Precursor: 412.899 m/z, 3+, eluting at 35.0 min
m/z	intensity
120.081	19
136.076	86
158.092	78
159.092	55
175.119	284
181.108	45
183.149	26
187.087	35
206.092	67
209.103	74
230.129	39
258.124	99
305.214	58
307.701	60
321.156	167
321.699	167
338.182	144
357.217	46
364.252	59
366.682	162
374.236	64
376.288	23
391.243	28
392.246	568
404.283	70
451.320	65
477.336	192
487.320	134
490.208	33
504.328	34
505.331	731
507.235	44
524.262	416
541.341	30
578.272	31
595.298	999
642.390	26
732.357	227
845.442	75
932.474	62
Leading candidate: (tmtpro)-SLHAWYR
Certainty: 99%
Modifications: a TMTpro tag on the N-terminus
Chemical formula: C52[13C]7H86N14[15N]2O13
Intensity explained: 89%
Cleavages seen: 6 of 6
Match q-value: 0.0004
From protein: Leucine-rich glioma-inactivated protein 1 (Lgi1, Q9JIA1)
Residues: 372-378
Precursor neutral mass: 1235.675 Da
Specificity: one end was not made by the enzyme
Stretches of unproven order: none
Identified fragments:
120.081	19	?
136.076	86	imm. Y
158.092	78	y1-17
159.092	55	imm. W
175.119	284	y1
181.108	45	int. HA-28
183.149	26	?
187.087	35	?
206.092	67	?
209.103	74	int. HA
230.129	39	int. AW-28
258.124	99	int. AW
305.214	58	whole tag
307.701	60	?
321.156	167	y2-17
321.699	167	b3^2
338.182	144	y2
357.217	46	b4^2
364.252	59	a1
366.682	162	y5^2
374.236	64	?
376.288	23	?
391.243	28	?
392.246	568	b1
404.283	70	?
451.320	65	?
477.336	192	a2
487.320	134	b2-18
490.208	33	?
504.328	34	?
505.331	731	b2
507.235	44	y3-17
524.262	416	y3
541.341	30	?
578.272	31	y4-17
595.298	999	y4
642.390	26	b3
732.357	227	y5
845.442	75	y6
932.474	62	?

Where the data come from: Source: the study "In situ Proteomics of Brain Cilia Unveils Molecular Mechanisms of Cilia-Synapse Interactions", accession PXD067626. The material is from Mus musculus. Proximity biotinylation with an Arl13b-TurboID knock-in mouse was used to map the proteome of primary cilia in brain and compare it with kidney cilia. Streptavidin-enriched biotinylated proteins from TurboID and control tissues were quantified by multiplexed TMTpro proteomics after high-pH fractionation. Sample conditions: extract: streptavidin-enriched biotinylated proteins; fraction: fraction 10. The proteins had been digested by trypsin. Ion dissociation was performed by HCD.